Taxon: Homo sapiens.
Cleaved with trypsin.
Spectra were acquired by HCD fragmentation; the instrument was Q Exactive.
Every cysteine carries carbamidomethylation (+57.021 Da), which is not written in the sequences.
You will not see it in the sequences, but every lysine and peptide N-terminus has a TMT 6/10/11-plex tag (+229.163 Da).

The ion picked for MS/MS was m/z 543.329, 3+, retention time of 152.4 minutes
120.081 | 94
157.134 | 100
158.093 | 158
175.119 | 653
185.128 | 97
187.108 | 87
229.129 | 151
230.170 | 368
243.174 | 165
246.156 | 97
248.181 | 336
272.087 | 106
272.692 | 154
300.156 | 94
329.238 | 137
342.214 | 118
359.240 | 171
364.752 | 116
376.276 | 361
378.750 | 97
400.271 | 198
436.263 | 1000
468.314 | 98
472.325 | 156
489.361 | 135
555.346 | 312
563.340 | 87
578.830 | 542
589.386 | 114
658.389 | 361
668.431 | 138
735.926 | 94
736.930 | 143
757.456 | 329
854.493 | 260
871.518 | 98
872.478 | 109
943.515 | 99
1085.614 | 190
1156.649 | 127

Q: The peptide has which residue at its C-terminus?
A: Arginine, R.

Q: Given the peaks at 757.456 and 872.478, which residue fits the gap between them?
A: With a residue mass of 115.027, aspartate (D) matches the gap of 115.022.

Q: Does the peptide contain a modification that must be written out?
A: No, there is none to report.

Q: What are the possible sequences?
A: VRSLADVDAILAR
Conf.: 99%

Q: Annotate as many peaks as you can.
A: 157.134 int LA-CO; 158.093 y1-NH3; 175.119 y1; 185.128 int LA; 229.129 y2-NH3; 230.170 tag ion; 243.174 b2²⁺; 246.156 y2; 300.156 int LAD; 329.238 b1; 342.214 y3-NH3; 359.240 y3; 378.750 b5²⁺; 436.263 b6²⁺; 468.314 b2-NH3; 472.325 y4; 555.346 b3-NH3; 578.830 b9²⁺; 658.389 y6; 668.431 b4-NH3; 757.456 y7; 854.493 b6-NH3; 871.518 b6; 872.478 y8; 943.515 y9; 1085.614 b8; 1156.649 b9

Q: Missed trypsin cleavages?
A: Uncut after R2; total 1.